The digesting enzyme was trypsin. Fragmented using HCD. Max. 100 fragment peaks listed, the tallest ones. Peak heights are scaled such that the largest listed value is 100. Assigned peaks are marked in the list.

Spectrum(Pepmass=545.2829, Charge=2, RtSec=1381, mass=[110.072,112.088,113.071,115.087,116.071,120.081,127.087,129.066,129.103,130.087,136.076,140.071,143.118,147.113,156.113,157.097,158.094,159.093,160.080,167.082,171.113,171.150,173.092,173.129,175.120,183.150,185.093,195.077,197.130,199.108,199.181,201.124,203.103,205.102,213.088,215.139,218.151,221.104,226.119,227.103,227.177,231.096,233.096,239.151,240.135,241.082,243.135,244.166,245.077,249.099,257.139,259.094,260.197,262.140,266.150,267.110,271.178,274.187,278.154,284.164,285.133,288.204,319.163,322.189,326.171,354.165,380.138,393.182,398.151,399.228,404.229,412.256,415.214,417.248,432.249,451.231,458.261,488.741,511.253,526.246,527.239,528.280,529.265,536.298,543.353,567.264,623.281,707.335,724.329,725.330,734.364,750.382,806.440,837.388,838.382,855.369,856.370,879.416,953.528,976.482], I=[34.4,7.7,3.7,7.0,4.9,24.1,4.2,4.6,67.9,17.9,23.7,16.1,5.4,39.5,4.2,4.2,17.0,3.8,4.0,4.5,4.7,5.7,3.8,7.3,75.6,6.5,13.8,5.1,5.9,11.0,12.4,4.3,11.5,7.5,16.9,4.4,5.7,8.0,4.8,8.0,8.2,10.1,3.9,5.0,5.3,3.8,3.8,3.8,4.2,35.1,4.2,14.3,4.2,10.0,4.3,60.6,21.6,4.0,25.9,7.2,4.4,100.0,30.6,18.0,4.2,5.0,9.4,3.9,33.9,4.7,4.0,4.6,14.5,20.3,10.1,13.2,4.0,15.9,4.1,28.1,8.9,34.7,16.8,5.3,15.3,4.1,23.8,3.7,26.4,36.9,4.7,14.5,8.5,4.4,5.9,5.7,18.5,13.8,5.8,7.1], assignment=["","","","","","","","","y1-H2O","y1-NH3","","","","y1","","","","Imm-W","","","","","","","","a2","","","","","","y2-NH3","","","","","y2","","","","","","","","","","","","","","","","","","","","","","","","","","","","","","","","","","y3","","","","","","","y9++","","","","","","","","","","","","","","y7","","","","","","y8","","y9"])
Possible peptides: {"IPESSATWAK": "90%"}
PTMs: none
Chemical formula: C49H76N12O16
Calculated mass: 1088.5502 Da
Share of listed intensity explained: 15%
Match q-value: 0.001
Observed mass: 1088.551 Da